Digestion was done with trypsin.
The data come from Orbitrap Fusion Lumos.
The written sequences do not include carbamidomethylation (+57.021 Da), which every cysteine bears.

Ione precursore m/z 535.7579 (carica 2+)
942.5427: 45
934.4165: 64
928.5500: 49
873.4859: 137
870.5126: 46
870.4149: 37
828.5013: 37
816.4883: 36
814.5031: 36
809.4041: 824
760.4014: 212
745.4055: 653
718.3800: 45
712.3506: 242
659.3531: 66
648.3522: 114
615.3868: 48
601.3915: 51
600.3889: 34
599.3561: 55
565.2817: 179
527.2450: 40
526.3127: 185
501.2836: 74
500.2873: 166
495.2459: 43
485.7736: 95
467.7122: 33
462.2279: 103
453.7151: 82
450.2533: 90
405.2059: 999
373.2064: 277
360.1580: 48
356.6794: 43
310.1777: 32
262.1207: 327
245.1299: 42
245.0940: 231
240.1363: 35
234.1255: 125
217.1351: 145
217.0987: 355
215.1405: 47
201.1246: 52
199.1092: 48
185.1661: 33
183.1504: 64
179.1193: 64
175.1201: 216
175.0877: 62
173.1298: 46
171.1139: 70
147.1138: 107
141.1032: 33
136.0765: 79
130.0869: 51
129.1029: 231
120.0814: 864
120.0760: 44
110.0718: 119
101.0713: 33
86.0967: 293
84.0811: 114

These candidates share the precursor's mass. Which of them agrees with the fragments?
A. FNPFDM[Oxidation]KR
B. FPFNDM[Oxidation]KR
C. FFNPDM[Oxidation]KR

It's A: FNPFDM[Oxidation]KR.

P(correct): 99%
Fragment ions: 84.0811 is imm(K-NH3) | 120.0814 is imm(F) | 175.1201 is y1 | 217.1351 is int PF-CO | 234.1255 is a2 | 245.0940 is b2-NH3 | 245.1299 is int PF | 262.1207 is b2 | 356.6794 is y5²⁺ | 360.1580 is int PFD | 373.2064 is y6-CH4SO²⁺ | 405.2059 is y6²⁺ | 450.2533 is y3 | 453.7151 is y7-NH3²⁺ | 462.2279 is y7²⁺ | 501.2836 is y4-CH4SO | 527.2450 is parent-NH3²⁺ | 565.2817 is y4 | 648.3522 is y5-CH4SO | 712.3506 is y5 | 745.4055 is y6-CH4SO | 809.4041 is y6